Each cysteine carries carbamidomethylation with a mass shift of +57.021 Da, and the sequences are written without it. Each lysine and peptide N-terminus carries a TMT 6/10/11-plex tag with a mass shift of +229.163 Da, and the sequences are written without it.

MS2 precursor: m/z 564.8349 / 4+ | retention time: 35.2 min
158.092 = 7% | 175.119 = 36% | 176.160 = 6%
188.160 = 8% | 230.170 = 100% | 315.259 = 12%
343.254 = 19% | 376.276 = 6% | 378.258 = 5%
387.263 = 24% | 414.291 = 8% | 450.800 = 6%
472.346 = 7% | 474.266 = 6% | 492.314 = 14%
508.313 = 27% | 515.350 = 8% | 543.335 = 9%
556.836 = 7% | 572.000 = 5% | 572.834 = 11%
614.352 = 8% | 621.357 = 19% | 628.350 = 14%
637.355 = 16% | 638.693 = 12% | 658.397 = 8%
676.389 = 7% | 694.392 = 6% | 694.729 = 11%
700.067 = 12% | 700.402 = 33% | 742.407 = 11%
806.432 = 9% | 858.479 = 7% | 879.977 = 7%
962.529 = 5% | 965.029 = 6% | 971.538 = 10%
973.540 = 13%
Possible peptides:
1) IAEKDEEID[-18.0106]QLKR - 85%
Modifications: dehydration on D9
Theoretical neutral mass: 2255.3094 Da
Explained intensity: 69%
Bonds covered: 10 of 12
Order not shown by the fragments: I8-D9, L11-K12
Labelled peaks:
ion	m/z
y1-NH3	158.092
y1	175.119
intact tag	230.170
a1	315.259
b1	343.254
y4²⁺	387.263
b2	414.291
b4²⁺	450.800
y6²⁺	492.314
b5²⁺	508.313
y2-NH3	515.350
b3	543.335
y7²⁺	556.836
y10³⁺	572.000
b6²⁺	572.834
y8²⁺	621.357
b7-H2O²⁺	628.350
b7²⁺	637.355
y12³⁺	638.693
b9²⁺	742.407
b10²⁺	806.432

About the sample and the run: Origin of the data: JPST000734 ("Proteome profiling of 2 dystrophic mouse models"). Sample source (organism): Mus musculus. Conditions of this sample: strain: C57BL/6 background; material: tibialis anterior muscle; health: mixed: healthy and Duchenne muscular dystrophy models; multiplexed genotypes: wild type, mdx, mdx52 (3 mice each); fraction: IEF fraction 59. Proteins were cut into peptides with trypsin. Mass spectrometer: Q Exactive. Fragmentation method: HCD.